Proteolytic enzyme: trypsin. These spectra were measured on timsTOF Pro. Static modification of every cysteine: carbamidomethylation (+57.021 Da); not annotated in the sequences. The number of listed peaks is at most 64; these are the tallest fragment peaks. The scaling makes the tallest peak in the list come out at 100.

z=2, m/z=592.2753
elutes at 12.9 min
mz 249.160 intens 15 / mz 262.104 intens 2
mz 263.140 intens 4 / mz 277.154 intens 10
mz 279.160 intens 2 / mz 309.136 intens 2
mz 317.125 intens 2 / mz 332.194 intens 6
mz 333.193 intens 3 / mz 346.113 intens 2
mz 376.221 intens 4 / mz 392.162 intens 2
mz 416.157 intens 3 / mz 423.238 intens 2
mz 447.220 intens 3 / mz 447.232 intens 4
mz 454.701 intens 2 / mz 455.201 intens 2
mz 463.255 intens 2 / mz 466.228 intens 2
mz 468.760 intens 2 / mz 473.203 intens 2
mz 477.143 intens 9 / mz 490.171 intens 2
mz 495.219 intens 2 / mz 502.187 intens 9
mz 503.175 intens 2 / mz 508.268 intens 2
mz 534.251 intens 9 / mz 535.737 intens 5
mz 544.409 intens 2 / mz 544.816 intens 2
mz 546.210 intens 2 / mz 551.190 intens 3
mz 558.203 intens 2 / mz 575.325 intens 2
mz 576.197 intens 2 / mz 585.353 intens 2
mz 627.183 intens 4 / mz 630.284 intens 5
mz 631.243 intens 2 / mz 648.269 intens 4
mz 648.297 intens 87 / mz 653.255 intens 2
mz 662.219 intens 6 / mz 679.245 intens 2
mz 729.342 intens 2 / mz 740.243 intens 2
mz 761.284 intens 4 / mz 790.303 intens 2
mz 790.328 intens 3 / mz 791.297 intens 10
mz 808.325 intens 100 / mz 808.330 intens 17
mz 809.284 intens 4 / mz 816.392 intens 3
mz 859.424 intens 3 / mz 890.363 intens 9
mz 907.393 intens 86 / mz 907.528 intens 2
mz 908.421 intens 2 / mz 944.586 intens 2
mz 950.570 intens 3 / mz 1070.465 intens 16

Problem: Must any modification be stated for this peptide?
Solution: None.

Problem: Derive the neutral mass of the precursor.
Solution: 1182.536 Da, obtained as 2 × (m/z − 1.00728).

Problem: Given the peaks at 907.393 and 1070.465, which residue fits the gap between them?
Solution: Subtraction gives 163.072, which matches the residue mass of tyrosine (Y) (163.063).

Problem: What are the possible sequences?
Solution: IYVCGGSDGQK
Reliability: high, 99%
Other possibilities: nothing close

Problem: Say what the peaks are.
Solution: 332.19 (y3), 447.22 (y4), 534.25 (y5), 648.30 (y7), 808.33 (y8), 907.39 (y9), 1070.47 (y10), 535.74 (y10^2+), 277.15 (b2), 376.22 (b3), 630.28 (y7-18), 790.30 (y8-18), 791.30 (y8-17), 890.36 (y9-17), 249.16 (a2), 263.14 (internal YV), 317.13 (internal VCG)

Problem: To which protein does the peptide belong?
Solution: BTB domain-containing protein (EDS130_LOCUS25122, A0A813ZE15, Adineta ricciae), residues 461 to 471; it is shared, with other genes numbering 7.

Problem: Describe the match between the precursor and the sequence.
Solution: Calc. m/z 592.2742, error +1.8 ppm.

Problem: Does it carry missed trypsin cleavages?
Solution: None.